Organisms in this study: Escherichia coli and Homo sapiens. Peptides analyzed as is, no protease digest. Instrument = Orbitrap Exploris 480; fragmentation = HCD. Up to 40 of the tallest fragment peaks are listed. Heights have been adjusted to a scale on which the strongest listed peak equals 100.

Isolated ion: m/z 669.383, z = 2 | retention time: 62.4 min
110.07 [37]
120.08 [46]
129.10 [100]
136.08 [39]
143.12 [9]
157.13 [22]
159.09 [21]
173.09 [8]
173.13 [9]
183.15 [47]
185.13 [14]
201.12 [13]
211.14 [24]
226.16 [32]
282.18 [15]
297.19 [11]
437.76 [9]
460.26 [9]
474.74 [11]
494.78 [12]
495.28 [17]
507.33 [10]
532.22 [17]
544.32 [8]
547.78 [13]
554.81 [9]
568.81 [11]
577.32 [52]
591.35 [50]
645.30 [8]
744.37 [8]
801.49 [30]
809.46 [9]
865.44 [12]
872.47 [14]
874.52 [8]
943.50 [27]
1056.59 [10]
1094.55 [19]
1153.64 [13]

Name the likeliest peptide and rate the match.
LAPLAKVIHDNF (very strong, 99%)

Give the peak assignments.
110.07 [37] imm. H
120.08 [46] imm. F
129.10 [100] ?
136.08 [39] ?
143.12 [9] ?
157.13 [22] a(2)
159.09 [21] ?
173.09 [8] ?
173.13 [9] ?
183.15 [47] ?
185.13 [14] b(2)
201.12 [13] ?
211.14 [24] ?
226.16 [32] ?
282.18 [15] b(3)
297.19 [11] ?
437.76 [9] ?
460.26 [9] ?
474.74 [11] ?
494.78 [12] ?
495.28 [17] ?
507.33 [10] ?
532.22 [17] y(4)
544.32 [8] ?
547.78 [13] ?
554.81 [9] ?
568.81 [11] y(10)-17^2+
577.32 [52] y(10)^2+
591.35 [50] ?
645.30 [8] y(5)
744.37 [8] y(6)
801.49 [30] ?
809.46 [9] ?
865.44 [12] ?
872.47 [14] y(7)
874.52 [8] ?
943.50 [27] y(8)
1056.59 [10] y(9)
1094.55 [19] ?
1153.64 [13] y(10)
Probable second peptide in the scan: KMHGGGPTVTAGLPLPKAYI (3+), giving 591.35 is y(5) | 801.49 is y(7) | 865.44 is b(9) | 1094.55 is b(12)